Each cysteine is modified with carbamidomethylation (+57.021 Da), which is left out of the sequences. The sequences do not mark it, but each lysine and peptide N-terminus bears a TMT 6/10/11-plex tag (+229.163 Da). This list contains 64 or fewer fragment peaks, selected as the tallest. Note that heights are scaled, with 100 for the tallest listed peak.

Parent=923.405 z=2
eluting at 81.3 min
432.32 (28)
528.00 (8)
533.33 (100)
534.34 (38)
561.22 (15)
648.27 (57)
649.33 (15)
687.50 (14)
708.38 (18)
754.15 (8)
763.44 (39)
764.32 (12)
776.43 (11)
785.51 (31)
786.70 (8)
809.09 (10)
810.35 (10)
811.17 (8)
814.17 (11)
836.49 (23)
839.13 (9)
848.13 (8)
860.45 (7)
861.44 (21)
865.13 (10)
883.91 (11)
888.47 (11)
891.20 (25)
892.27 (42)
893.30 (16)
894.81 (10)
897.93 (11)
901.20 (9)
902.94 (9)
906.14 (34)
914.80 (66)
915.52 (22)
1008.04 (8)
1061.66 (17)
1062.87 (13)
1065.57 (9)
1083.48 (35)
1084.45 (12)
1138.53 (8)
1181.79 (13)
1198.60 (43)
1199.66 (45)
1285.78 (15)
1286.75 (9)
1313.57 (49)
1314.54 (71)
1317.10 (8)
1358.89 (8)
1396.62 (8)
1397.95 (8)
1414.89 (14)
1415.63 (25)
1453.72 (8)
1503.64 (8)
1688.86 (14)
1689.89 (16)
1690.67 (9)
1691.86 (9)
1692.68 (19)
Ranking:
#1 SDEFMEDDDGTVTR [near certain, 99%]
Molecular formula: C72[13C]4H117N18[15N]O32S
Theoretical neutral mass: 1844.7937 Da
Explained intensity: 43%
Backbone bonds with an ion: 6 of 13
Species: Paratrimastix pyriformis
Residues whose order the peaks leave open: S1-D2, M5-D7, G10-R14
Labelled peaks: 648.27 y6, 763.44 y7, 1138.53 y10, 432.32 b2, 561.22 b3, 708.38 b4, 1083.48 b7, 1198.60 b8, 1313.57 b9, 860.45 y8-H2O, 861.44 y8-NH3, 1396.62 y12-H2O, 1065.57 b7-H2O, 1453.72 b11-H2O, 533.33 y5 or a3, 914.80 precursor-H2O²⁺, 649.33 y6 isotope, 764.32 y7 isotope, 1084.45 b7 isotope

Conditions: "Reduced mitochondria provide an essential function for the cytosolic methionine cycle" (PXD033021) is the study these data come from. Species sampled: Paratrimastix pyriformis. Sample conditions: material: cells; tmt channels: differential centrifugation subcellular fractions (LOPIT). Digestion of the proteins employed trypsin. Instrument: Orbitrap Fusion; fragmentation: CID. Fragment m/z values are accurate only to about 0.5.